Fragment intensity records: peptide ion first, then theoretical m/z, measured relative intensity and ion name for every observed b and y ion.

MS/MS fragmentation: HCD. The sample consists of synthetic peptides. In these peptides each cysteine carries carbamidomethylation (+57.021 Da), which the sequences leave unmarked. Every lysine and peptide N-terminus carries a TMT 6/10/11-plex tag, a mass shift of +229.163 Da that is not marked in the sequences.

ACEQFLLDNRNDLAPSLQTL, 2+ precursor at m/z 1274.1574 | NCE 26
301.2073 16 b1
590.2806 12 b3
658.3770 100 y6
718.3391 12 b4
729.4141 25 y7
842.4982 15 y8
853.4119 48 b12^2
865.4075 10 b5
909.9539 14 b13^2
945.4725 38 b14^2
978.4916 18 b6
1037.5149 8 b16^2
1091.5757 19 b7
1094.0569 24 b17^2
1158.0862 54 b18^2
1206.6027 84 b8
1208.6101 31 b19^2
1341.7122 58 y12
1456.7390 7 y13
1889.9377 8 b14

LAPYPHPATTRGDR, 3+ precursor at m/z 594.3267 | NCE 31
175.1190 69 y1
343.2543 16 b1
347.1674 3 y3
414.2914 31 b2
437.2305 47 y8^2
454.7632 26 b6^2
503.2896 2 b7^2
511.3441 2 b3
538.8082 3 b8^2
554.2863 16 y10^2
589.3320 18 b9^2
674.4075 81 b4
684.3444 22 y12^2
705.3638 2 y6
717.9064 2 b11^2
719.8629 16 y13^2
771.4603 2 b5
776.4009 9 y7
803.9306 100 b13^2
873.4537 31 y8
908.5192 20 b6
1010.5126 2 y9

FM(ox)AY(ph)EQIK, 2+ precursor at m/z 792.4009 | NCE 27
376.2757 100 y1
377.2386 57 b1
489.3598 24 y2
524.2740 21 b2
595.3112 7 b3
617.4184 21 y3
746.4610 8 y4
838.3408 5 b4
967.3834 7 b5
989.4906 6 y5
1060.5277 16 y6
1095.4420 8 b6
1207.5631 9 y7
1208.5260 20 b7

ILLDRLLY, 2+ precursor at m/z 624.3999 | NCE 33
182.0812 10 y1
295.1652 15 y2
343.2543 100 b1
420.7789 56 b5^2
456.3383 84 b2
477.3209 20 b6^2
533.8629 85 b7^2
564.3504 60 y4
569.4224 23 b3
684.4493 70 b4
905.5455 70 y7

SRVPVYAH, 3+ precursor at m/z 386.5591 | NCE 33
156.0768 100 y1
227.1139 15 y2
237.1553 26 b2^2
286.6895 7 b3^2
293.6528 6 y5^2
317.2022 2 b1
335.2159 6 b4^2
384.7501 37 b5^2
390.1772 8 y3
466.2818 77 b6^2
473.3033 2 b2
489.2456 3 y4
501.8003 37 b7^2
586.2984 4 y5
768.4929 10 b5
931.5563 6 b6

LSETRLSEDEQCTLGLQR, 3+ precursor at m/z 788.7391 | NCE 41
175.1190 100 y1
303.1775 17 y2
343.2543 36 b1
408.7425 13 b5^2
416.2616 8 y3
430.2863 27 b2
473.2831 41 y4
508.8005 5 b7^2
559.3289 65 b3
573.3218 17 b8^2
586.3671 24 y5
630.8353 94 b9^2
660.3766 18 b4
687.4148 29 y6
695.3566 38 b10^2
759.3859 40 b11^2
839.4012 15 b12^2
847.4454 33 y7
889.9250 11 b13^2
903.4442 24 y15^2
974.9778 8 b15^2
975.5040 30 y8
1095.5491 14 b17^2
1104.5466 64 y9
1219.5736 10 y10
1260.6633 6 b9
1435.6482 10 y12

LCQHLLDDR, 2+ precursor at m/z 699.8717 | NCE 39
175.1190 77 y1
290.1459 100 y2
343.2543 23 b1
384.7036 24 y6^2
405.1729 6 y3
441.2469 8 b5^2
497.7889 1 b6^2
503.2849 11 b2
518.2569 4 y4
555.3024 4 b7^2
612.8159 3 b8^2
631.3435 34 b3
768.3999 32 y6
881.4865 10 b5
896.4584 3 y7
994.5706 3 b6
1056.4891 7 y8
1109.5975 12 b7
1224.6244 7 b8

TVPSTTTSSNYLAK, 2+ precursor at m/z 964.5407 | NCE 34
331.2179 71 b1
376.2757 33 y1
430.2863 100 b2
447.3128 28 y2
527.3391 1 b3
560.3969 17 y3
614.3711 5 b4
715.4188 6 b5
723.4603 9 y4
749.9012 6 y12^2
799.4354 3 y13^2
816.4664 4 b6
837.5032 7 y5
917.5141 5 b7
924.5352 9 y6
1004.5461 3 b8
1011.5672 9 y7
1091.5781 2 b9
1112.6149 6 y8
1205.6211 3 b10
1213.6626 5 y9
1314.7102 2 y10
1368.6844 4 b11
1401.7423 3 y11
1481.7686 5 b12
1498.7950 26 y12
1552.8057 2 b13
1597.8635 3 y13

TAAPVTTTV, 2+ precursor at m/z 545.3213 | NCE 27
118.0863 7 y1
219.1339 73 y2
320.1816 12 y3
331.2179 2 b1
402.2550 4 b2
421.2293 6 y4
473.2921 64 b3
570.3448 4 b4
617.3505 2 y6
669.4133 100 b5
770.4610 72 b6
871.5087 41 b7
972.5563 4 b8